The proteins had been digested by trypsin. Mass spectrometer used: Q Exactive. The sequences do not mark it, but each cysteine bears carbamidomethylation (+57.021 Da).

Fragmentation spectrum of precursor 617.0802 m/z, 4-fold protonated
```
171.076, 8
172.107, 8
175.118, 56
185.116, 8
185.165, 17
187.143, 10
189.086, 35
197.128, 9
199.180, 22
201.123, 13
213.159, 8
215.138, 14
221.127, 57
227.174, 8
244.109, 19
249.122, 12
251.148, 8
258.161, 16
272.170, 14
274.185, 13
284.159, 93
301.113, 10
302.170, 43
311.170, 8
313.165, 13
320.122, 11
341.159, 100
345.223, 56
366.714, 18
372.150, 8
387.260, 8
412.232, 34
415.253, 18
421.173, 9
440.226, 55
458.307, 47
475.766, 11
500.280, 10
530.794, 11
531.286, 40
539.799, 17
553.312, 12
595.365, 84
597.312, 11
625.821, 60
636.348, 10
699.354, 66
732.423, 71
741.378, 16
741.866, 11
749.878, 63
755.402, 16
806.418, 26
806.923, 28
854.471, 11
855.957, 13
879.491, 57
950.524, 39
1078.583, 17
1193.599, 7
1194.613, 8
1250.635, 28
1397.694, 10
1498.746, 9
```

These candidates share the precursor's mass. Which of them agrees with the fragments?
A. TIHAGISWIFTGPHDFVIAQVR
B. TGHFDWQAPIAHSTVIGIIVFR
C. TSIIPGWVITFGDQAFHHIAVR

Choose C, TSIIPGWVITFGDQAFHHIAVR. The matched b and y ions number 3 for A, 1 for B and 27 for C.

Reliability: almost certain, 99%
Identified fragments: 341.159 (internal PGW), 284.159 (b3-18), 595.365 (y5), 732.423 (y6), 699.354 (y12^2), 749.878 (y13^2), 625.821 (y11^2), 879.491 (y7), 221.127 (internal TF-28), 345.223 (y3), 175.118 (y1), 440.226 (internal PGWV), 458.307 (y4), 302.170 (b3), 531.286 (y9-17^2), 950.524 (y8), 189.086 (b2), 806.923 (y14^2 M+1), 1250.635 (y11), 806.418 (y14^2), 199.180 (internal II-28), 415.253 (b4), 366.714 (y6^2), 1078.583 (y9), 185.165 (internal VI-28), 539.799 (y9^2), 755.402 (b7), 215.138 (internal IT), 201.123 (internal SI), 274.185 (y2), 855.957 (y15^2), 553.312 (internal PGWVI), 249.122 (internal TF), 854.471 (b8), 475.766 (y8^2), 597.312 (y10^2), 320.122 (internal FGD), 1397.694 (y12), 187.143 (internal IT-28), 301.113 (internal GDQ), 1498.746 (y13), 421.173 (internal TFGD), 197.128 (internal IT-18), 213.159 (internal VI), 372.150 (internal GDQA), 171.076 (b2-18), 227.174 (internal II), 387.260 (a4), 251.148 (internal HI), 1194.613 (y10 M+1), 1193.599 (y10)